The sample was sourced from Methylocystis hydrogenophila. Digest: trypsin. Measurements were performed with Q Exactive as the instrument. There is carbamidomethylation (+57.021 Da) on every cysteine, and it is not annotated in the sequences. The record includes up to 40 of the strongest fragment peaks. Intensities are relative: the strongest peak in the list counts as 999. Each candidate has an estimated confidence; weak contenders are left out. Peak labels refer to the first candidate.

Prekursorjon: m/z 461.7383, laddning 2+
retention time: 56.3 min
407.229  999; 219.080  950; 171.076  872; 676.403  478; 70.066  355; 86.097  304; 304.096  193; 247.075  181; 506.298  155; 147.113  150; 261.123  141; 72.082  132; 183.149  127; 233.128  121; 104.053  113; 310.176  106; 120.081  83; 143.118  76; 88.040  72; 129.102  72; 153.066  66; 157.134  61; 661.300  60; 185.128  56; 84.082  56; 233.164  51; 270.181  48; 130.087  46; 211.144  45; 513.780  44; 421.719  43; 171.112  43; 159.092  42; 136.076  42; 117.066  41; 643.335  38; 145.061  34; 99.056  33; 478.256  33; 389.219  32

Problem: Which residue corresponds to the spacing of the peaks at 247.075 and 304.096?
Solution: Observed difference: 57.021. Matching residue: glycine (G). Residue mass: 57.021.

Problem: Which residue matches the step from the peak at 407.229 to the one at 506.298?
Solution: With a residue mass of 99.068, valine (V) matches the gap of 99.069.

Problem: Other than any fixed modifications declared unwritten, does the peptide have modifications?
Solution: No, none to report.

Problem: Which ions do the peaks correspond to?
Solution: immonium P at 70.066, immonium V at 72.082, immonium K-NH3 at 84.082, immonium L/I at 86.097, a1 at 88.040, immonium M at 104.053, y1-H2O at 129.102, y1-NH3 at 130.087, immonium Y at 136.076, int(GL-CO) at 143.118, y1 at 147.113, int(GL) at 171.112, a2 at 219.080, int(PY-CO) at 233.128, b2 at 247.075, int(PY) at 261.123, int(GLV) at 270.181, b3 at 304.096, y2 at 310.176, y3-H2O at 389.219, y3 at 407.229, y4 at 506.298, y6 at 676.403

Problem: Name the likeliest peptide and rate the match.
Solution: DMGLVPYK (0.99)

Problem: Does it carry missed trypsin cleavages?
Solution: There are none.

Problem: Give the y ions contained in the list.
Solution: y1, y2, y3, y4 and y6.

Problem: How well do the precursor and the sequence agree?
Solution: Compared with the calculated m/z (461.7388), the error amounts to -1.0 ppm.